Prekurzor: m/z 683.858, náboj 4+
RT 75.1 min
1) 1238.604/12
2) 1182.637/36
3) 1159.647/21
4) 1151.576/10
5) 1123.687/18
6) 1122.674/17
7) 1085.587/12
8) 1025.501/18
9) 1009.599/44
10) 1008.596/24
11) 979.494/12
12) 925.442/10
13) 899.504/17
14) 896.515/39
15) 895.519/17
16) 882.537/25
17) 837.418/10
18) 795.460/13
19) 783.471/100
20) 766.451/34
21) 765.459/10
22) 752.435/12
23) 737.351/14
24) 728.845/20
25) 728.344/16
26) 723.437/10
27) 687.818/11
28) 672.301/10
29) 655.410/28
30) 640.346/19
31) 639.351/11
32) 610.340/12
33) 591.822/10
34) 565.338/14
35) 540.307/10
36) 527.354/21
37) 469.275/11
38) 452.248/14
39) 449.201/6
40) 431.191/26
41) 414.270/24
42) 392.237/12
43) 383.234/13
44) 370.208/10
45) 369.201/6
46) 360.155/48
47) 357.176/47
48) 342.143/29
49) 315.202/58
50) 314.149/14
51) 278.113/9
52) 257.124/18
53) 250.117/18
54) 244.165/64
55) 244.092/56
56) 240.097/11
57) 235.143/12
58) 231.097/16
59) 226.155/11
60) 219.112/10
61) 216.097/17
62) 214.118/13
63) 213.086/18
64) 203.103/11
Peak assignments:
783.471  y(7)
244.165  y(2)
315.202  y(3)
360.155  b(3)-H2O
766.451  y(7)-NH3
655.410  y(6)
431.191  b(4)-H2O
882.537  y(8)
414.270  y(4)
527.354  y(5)
1159.647  y(10)
728.845  b(14)-H2O++ 13C
213.086  b(2)-H2O
250.117  internal-NY-CO
257.124  internal-QQ
216.097  internal-SQ
231.097  b(2)
728.344  b(14)-H2O++
737.351  b(14)++
214.118  internal-NV
392.237  y(7)++
203.103  a(2)
687.818  b(13)++
226.155  y(2)-H2O
469.275  internal-VQQI
219.112  internal-FA
925.442  b(17)++
370.208  internal-QQI
278.113  internal-NY
449.201  b(4)
Assignment: ETFASTASQLHSNVVNYVQQIVAPK isolated at M+1 (prob. 0.90)
Elemental formula: C121H191N33O39
Calculated mass: 2730.3977 Da
Bonds covered: 12 of 24
Protein match: Aminopeptidase B (RNPEP, Q9H4A4)
Residues: 624-648
Protein's organism: Homo sapiens
Neutral mass: 2731.403 Da (M+1 peak)
Residues the ladder does not order: E1-T2, F3-A4, S5-N13, N16-Y17, P24-K25

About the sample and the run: Source species: Homo sapiens. Sample details: strain: HCA2-hTert; material: primary fibroblasts; genotype: ATG7 knockout; treatment: heavy SILAC labeling (13C6 Arg, 13C6 Lys); time: 4 days of labeling; medium: SILAC MEM with 15% dialyzed FBS; setting: confluent quiescent culture. Proteolysis was carried out with trypsin. These are HCD spectra.